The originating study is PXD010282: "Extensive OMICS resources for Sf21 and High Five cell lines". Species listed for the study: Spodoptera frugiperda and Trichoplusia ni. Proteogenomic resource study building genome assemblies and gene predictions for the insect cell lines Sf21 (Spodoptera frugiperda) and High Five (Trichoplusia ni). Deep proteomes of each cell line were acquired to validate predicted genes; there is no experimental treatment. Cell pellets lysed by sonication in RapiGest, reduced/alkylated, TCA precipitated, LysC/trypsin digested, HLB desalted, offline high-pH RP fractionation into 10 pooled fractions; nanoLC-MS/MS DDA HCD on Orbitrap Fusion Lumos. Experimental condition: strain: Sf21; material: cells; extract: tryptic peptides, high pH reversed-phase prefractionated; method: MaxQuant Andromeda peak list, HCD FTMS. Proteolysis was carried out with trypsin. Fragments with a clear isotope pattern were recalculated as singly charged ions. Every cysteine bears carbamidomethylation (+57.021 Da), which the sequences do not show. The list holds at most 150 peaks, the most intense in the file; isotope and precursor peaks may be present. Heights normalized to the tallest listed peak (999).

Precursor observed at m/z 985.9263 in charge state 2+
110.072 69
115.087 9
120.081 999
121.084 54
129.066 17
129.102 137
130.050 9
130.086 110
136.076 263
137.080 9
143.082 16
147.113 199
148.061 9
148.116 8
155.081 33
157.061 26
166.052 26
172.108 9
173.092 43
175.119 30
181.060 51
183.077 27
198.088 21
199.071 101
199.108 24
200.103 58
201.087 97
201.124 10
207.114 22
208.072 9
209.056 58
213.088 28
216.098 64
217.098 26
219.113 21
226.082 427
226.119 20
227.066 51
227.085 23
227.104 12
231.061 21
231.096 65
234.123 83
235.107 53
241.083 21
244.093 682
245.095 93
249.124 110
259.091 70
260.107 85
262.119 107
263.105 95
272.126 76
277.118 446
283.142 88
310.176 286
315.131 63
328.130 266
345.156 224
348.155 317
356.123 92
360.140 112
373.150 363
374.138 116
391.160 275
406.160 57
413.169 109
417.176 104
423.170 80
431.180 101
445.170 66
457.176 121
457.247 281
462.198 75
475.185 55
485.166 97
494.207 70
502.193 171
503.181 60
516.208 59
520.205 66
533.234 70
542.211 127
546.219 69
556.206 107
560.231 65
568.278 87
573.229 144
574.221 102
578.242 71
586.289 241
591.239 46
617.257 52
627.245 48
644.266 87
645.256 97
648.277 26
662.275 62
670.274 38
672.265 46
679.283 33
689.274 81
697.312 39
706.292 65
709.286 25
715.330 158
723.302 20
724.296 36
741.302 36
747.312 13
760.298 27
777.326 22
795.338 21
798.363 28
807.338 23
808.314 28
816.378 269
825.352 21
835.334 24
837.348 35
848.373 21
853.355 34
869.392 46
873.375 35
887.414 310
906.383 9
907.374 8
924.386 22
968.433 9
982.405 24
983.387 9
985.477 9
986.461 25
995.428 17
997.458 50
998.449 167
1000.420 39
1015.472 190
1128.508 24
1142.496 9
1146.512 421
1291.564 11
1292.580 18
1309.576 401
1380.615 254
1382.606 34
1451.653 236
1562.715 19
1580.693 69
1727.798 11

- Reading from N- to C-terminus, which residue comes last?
  Lysine, K.

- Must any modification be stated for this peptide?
  No, none to report.

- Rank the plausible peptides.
  ENFEAAYMQATEEFYK, high

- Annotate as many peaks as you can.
  115.087 internal AA-CO, 120.081 imm(F), 121.084 imm(F) isotope, 129.102 y1-H2O, 130.086 y1-NH3, 136.076 imm(Y), 137.080 imm(Y) isotope, 143.082 internal AA, 147.113 y1, 148.116 y1 isotope, 155.081 internal AT-H2O, 172.108 internal QA-CO, 173.092 internal AT, 183.077 internal EA-H2O, 200.103 internal QA, 201.087 internal EA, 207.114 internal AY-CO, 213.088 internal TE-H2O, 216.098 a2, 226.082 b2-H2O, 227.066 b2-NH3, 227.085 b2-H2O isotope, 231.096 internal TE, 234.123 internal NF-CO, 235.107 internal AY, 241.083 internal EE-H2O, 244.093 b2, 245.095 b2 isotope, 249.124 internal FE-CO, 259.091 internal EE, 260.107 internal MQ, 262.119 internal NF, 272.126 internal EAA, 277.118 internal FE, 310.176 y2, 348.155 internal FEA, 360.140 internal TEE, 373.150 b3-H2O, 374.138 b3-NH3, 391.160 b3, 406.160 internal EEF, 423.170 internal YMQ, 431.180 internal ATEE, 457.247 y3, 462.198 internal NFEA, 494.207 internal AYMQ, 502.193 b4-H2O, 503.181 b4-NH3, 520.205 b4, 568.278 y4-H2O, 573.229 b5-H2O, 586.289 y4, 591.239 b5, 644.266 b6-H2O, 645.256 b6-NH3, 662.275 b6, 697.312 y5-H2O, 715.330 y5, 798.363 y6-H2O, 807.338 b7-H2O, 808.314 b7-NH3, 816.378 y6, 887.414 y7, 997.458 y8-H2O, 998.449 y8-NH3, 1015.472 y8, 1128.508 y9-H2O, 1146.512 y9, 1291.564 y10-H2O, 1309.576 y10, 1380.615 y11, 1451.653 y12, 1580.693 y13

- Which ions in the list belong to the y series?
  y1, y2, y3, y4, y5, y6, y7, y8, y9, y10, y11, y12 and y13.

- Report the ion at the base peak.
  The peak at m/z 120.081 is the ion imm(F), which here means the immonium ion of phenylalanine.